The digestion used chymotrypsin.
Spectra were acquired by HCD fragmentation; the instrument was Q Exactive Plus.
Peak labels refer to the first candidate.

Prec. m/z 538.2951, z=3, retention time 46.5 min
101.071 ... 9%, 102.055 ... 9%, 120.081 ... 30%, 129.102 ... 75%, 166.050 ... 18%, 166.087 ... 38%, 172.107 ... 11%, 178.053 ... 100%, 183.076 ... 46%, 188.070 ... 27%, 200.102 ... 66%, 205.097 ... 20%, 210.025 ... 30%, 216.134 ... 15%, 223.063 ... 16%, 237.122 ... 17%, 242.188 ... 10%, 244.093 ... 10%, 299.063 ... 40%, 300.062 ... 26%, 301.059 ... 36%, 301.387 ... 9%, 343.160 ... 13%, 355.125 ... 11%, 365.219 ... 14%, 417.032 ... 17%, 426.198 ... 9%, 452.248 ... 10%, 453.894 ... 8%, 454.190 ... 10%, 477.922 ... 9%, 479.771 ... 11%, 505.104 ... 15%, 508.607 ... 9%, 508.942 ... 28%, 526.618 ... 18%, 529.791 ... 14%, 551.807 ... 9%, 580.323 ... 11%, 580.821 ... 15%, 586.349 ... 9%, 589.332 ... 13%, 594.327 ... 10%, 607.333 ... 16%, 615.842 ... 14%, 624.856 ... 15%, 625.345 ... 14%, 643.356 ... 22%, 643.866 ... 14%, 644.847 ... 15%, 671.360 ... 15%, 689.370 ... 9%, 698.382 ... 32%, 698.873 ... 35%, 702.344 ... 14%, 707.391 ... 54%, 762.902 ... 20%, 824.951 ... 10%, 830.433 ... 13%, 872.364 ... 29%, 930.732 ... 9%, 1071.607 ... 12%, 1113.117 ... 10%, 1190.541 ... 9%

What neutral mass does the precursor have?
The expression (m/z − 1.00728) × 3 evaluates to 1611.863 Da.

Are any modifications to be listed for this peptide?
None to report.

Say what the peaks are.
imm(Q) (101.07); imm(F) (120.08); y1 (166.09); a2 (172.11); b2-NH3 (183.08); b2 (200.10); y2 (237.12); y6-NH3++ (343.16); y3 (365.22); y4 (452.25); y8++ (479.77); y11++ (643.36); y12-H2O++ (698.38); y12-NH3++ (698.87); y6 (702.34); y12++ (707.39); y13-NH3++ (762.90); y7 (830.43); y9 (1071.61)

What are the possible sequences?
AQQDVLKKSYSKAF
Confidence in the match: high

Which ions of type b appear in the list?
b2.

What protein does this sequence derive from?
2',3'-cyclic-nucleotide 3'-phosphodiesterase (CNP, P09543), residues 269 to 282.

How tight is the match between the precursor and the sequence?
Taking 538.2946 as the calculated m/z, the error equals +0.9 ppm.